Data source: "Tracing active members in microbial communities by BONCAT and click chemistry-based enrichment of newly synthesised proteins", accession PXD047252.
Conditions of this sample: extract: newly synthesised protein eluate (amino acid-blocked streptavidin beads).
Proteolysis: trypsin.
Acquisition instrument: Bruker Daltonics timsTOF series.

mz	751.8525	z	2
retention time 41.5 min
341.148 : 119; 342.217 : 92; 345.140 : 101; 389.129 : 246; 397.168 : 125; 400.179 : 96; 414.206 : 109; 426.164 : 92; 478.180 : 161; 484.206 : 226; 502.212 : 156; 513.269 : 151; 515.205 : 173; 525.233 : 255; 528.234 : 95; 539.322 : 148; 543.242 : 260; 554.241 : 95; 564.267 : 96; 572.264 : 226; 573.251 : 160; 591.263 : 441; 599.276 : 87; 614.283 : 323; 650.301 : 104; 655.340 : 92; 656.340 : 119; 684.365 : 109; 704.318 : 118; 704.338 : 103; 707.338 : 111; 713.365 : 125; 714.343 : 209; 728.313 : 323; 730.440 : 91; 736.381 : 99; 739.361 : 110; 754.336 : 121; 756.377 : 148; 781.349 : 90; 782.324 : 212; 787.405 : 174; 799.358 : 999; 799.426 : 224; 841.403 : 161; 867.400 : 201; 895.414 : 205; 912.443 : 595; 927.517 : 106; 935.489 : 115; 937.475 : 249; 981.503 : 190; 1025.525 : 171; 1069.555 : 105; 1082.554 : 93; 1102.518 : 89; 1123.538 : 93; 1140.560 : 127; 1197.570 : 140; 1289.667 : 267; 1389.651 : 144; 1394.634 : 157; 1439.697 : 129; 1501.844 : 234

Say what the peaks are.
478.180 [y(5)], 591.263 [y(6) +L], 704.338 [y(7) +I], 543.242 [b(6)], 614.283 [b(7) +A], 728.313 [b(8) +N], 799.358 [b(9) +A], 912.443 [b(10) +I], 1025.525 [b(11) +L], 1140.560 [b(12) +D], 1197.570 [b(13) +G], 345.140 [y(4)-H2O], 573.251 [y(6)-H2O], 426.164 [b(5)-H2O], 525.233 [b(6)-H2O], 781.349 [b(9)-H2O], 782.324 [b(9)-NH3], 895.414 [b(10)-NH3], 1123.538 [b(12)-NH3], 389.129 [int(DGTD)]

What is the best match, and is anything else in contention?
AEAGDVANAILDGTDA
Match probability: 99%

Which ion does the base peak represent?
The signal at m/z 799.358 corresponds to b(9), namely the first 9 residues (AEAGDVANA), charge 1+.

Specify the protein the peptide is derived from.
Pyruvate kinase I (pykF, P0AD62, Escherichia coli), residues 293 to 308.

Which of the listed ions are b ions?
b6, b7, b8, b9, b10, b11, b12 and b13.

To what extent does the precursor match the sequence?
Calculated m/z 751.8521 implies an error of +0.5 ppm.